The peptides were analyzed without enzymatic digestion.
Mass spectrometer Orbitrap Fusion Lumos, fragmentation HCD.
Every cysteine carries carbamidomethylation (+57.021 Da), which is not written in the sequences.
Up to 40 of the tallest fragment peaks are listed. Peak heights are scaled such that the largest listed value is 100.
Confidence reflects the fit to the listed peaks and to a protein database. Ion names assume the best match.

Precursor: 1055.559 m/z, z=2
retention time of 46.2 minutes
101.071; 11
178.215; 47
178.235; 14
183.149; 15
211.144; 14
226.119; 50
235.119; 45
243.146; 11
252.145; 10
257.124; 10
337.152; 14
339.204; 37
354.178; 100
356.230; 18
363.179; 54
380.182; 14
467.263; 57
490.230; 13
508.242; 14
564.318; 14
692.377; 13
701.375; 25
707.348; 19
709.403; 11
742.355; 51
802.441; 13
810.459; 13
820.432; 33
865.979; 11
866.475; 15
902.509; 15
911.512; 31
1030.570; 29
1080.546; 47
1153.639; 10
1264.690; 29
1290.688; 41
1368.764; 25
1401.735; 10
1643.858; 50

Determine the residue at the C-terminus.
Threonine [T].

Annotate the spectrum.
101.071 = imm(Q), 183.149 = a(2), 211.144 = b(2), 226.119 = int. PQ, 235.119 = int. PH, 257.124 = int. QQ, 339.204 = b(3), 354.178 = int. PQQ, 363.179 = int. QPH, 380.182 = y(3), 467.263 = b(4), 490.230 = y(4)-H2O, 508.242 = y(4), 564.318 = b(5), 692.377 = b(6), 701.375 = int. PLQPHQ, 707.348 = int. PQQPQQ, 742.355 = y(6), 820.432 = b(7), 865.979 = b(15)++, 866.475 = b(15)++ isotope, 1030.570 = b(9), 1080.546 = y(9), 1290.688 = y(11), 1368.764 = b(12), 1643.858 = y(14)

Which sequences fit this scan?
IPQQPQQPLPLQPHQPYT - 0.99

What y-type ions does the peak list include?
y3, y4, y6, y9, y11 and y14.

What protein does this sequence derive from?
C hordein (I6TEV8, Hordeum vulgare), residues 277 to 294.

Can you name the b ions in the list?
b2, b3, b4, b5, b6, b7, b9, b12 and b15.

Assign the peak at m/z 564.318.
m/z: 564.318 | Ion: b(5) | Description: the first 5 residues (IPQQP), charge 1+